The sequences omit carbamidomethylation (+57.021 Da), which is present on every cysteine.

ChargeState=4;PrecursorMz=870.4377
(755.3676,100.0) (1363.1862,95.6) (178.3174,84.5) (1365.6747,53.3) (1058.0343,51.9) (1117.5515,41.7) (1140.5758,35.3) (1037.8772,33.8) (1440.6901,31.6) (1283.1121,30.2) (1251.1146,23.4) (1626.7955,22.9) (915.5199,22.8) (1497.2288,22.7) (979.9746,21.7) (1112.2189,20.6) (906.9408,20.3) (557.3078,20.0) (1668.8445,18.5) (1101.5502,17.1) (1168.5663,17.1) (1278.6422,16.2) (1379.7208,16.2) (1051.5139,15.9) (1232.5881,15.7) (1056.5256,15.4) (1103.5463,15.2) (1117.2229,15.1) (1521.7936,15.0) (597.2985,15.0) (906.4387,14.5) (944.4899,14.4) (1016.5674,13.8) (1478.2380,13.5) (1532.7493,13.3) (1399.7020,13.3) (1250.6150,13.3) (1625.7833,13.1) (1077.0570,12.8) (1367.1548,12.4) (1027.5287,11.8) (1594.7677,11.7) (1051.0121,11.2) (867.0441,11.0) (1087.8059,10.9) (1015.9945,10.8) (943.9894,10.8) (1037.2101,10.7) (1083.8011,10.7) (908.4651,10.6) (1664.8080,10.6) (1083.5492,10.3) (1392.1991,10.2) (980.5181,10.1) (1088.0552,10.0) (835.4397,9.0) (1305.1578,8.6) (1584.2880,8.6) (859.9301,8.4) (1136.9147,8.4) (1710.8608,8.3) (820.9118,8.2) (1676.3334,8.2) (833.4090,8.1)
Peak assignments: {"1399.7020": "y26^2+", "1117.5515": "y32^3+", "915.5199": "z8", "1016.5674": "z9", "1379.7208": "z12", "1521.7936": "z14", "908.4651": "z16^2+", "943.9894": "z17^2+", "1058.0343": "z19^2+", "1101.5502": "z20^2+", "1250.6150": "z23^2+", "1363.1862": "z25^2+", "1112.2189": "z32^3+", "597.2985": "c7", "755.3676": "c9", "980.5181": "c11", "1278.6422": "c14", "1365.6747": "c15", "1664.8080": "c18", "906.4387": "c19^2+", "979.9746": "c20^2+", "1051.0121": "c22^2+", "1232.5881": "c25^2+", "1283.1121": "c26^2+", "1367.1548": "c28^2+", "1440.6901": "c29^2+", "1497.2288": "c30^2+", "1532.7493": "c31^2+", "1625.7833": "c32^2+", "1117.2229": "c33^3+", "906.9408": "c19^2+ iso1", "944.4899": "z17^2+ iso1", "1051.5139": "c22^2+ iso1", "1251.1146": "z23^2+ iso1"}
Plausible peptides:
* AGAPDPATGKPNPSSMPAFFAAHPETAPFLAWVK, probability 99%
Mods: none
Molecular formula: C162H236N40O44S
Theoretical neutral mass: 3477.7180 Da
Mass error: +1.1 ppm
Cleavages seen: 20 of 33
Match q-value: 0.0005
Neutral mass: 3477.722 Da

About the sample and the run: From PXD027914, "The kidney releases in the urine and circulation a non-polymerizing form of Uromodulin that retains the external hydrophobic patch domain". The sample: organism: Homo sapiens; method: Orbitrap Fusion Lumos, trypsin digest, EThcD. The digest was prepared with trypsin. Fragmentation | EThcD.